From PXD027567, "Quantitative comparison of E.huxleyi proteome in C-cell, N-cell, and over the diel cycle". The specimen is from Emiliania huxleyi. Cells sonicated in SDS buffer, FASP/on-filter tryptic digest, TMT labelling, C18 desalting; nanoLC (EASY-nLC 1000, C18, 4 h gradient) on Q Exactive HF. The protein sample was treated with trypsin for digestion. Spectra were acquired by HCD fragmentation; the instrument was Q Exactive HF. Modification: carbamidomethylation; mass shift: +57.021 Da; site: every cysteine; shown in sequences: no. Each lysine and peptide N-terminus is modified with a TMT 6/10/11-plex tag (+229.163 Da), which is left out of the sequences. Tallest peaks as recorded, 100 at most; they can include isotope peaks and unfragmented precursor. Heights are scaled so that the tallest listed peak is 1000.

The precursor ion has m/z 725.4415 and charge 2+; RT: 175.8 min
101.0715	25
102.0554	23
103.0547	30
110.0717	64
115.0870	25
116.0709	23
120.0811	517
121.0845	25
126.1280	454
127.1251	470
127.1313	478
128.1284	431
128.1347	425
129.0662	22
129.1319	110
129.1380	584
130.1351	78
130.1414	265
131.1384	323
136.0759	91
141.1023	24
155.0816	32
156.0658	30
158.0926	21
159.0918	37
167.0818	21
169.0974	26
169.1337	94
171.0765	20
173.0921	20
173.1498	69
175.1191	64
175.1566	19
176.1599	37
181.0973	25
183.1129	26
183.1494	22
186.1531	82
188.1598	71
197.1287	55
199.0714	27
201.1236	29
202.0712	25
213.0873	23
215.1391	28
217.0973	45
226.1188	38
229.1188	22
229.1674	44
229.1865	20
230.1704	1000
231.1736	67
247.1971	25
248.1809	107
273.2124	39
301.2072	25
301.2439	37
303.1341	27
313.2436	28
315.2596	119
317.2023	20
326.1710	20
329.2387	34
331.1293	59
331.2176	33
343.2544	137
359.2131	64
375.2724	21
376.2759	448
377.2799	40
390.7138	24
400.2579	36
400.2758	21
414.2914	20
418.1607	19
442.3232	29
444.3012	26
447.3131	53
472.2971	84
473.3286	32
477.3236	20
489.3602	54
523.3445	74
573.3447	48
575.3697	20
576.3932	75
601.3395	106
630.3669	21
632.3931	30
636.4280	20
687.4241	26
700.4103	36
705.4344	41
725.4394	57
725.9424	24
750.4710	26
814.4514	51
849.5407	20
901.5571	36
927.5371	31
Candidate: IEEVNLFK
Conf.: very high
PTMs: only the fixed ones | Calculated monoisotopic mass: 1448.8645 Da | Mass error: +2.7 ppm | Matched intensity: 73% | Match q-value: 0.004 | Protein's organism: Emiliania huxleyi | Measured neutral mass: 1448.868 Da
Assignments: 102.0554 immonium E, 120.0811 immonium F, 121.0845 immonium F isotope, 126.1280 reporter, 127.1251 reporter, 127.1313 reporter, 128.1284 reporter, 128.1347 reporter, 129.1319 reporter, 129.1380 reporter, 130.1351 reporter, 130.1414 reporter, 131.1384 reporter, 230.1704 cleaved tag, 231.1736 cleaved tag isotope, 315.2596 a1, 343.2544 b1, 376.2759 y1, 377.2799 y1 isotope, 444.3012 a2, 472.2971 b2, 523.3445 y2, 573.3447 a3, 601.3395 b3, 636.4280 y3, 700.4103 b4, 725.4394 parent 2+, 725.9424 parent 2+ isotope, 750.4710 y4, 814.4514 b5, 849.5407 y5, 927.5371 b6